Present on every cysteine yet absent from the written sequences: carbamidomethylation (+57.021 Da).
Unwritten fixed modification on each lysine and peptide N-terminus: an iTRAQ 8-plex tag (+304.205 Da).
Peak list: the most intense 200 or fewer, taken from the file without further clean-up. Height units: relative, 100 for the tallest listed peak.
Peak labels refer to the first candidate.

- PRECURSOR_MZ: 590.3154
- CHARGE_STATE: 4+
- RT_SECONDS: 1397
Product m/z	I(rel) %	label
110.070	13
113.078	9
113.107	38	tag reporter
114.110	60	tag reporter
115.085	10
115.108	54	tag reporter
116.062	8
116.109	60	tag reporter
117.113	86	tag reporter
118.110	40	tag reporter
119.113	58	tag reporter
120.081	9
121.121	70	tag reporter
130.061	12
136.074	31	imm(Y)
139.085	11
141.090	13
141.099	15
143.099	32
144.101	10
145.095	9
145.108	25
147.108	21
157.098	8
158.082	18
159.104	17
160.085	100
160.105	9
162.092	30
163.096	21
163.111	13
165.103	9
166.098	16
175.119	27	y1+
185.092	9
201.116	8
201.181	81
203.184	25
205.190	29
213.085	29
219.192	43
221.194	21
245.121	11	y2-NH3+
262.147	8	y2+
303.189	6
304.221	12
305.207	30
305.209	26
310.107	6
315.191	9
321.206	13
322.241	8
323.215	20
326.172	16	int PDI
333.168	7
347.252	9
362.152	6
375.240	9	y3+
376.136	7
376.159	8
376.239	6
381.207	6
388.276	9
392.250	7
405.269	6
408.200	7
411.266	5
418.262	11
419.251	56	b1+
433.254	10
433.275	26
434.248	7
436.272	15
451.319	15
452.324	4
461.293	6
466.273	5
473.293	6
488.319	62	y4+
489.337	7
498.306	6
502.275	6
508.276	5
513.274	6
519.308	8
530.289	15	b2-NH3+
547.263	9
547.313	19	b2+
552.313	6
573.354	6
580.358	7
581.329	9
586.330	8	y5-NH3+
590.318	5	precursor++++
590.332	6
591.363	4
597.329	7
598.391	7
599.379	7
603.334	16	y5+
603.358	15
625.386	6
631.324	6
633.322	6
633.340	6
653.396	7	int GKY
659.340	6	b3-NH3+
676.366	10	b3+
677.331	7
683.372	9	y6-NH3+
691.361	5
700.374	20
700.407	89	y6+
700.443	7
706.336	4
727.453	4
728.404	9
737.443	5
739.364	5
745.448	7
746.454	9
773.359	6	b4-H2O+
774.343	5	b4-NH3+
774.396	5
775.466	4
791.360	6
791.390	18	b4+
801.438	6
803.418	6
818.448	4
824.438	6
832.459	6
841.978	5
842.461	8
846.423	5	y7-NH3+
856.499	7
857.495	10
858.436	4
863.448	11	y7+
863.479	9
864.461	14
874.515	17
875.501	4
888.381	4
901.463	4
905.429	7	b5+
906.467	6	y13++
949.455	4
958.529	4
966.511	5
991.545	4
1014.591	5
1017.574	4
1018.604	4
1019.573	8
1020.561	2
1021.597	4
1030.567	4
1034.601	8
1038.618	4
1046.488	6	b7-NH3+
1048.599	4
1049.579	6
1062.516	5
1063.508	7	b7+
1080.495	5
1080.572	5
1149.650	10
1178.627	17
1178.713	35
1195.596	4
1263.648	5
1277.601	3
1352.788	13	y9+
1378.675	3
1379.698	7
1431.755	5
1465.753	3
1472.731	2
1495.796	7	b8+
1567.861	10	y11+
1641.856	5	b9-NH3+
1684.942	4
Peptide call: NQEDNTGKYPDIISR [99%]
Mods: only the fixed ones
Molecular formula: C87[13C]14H164N28[15N]2O34
Cleavages seen: 14 of 14
Protein: DNA ligase 1 (Lig1, P37913)
Position in protein: 588-602
Precursor neutral mass: 2357.232 Da
Order not shown by the fragments: none

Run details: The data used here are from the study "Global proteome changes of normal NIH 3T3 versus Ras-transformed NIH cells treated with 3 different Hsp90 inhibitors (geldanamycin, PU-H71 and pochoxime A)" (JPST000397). The sample originates from Mus musculus. Sample conditions: material: cultured fibroblast cells; time: 24 h treatment; medium: DMEM with 10% fetal bovine serum; mixed in run: normal NIH-3T3 and Ras-transformed NIH-3T3 cells treated with vehicle (DMSO), geldanamycin, PU-H71 or pochoxime A. Peptides were generated by digestion with trypsin. Instrument = TripleTOF 5600.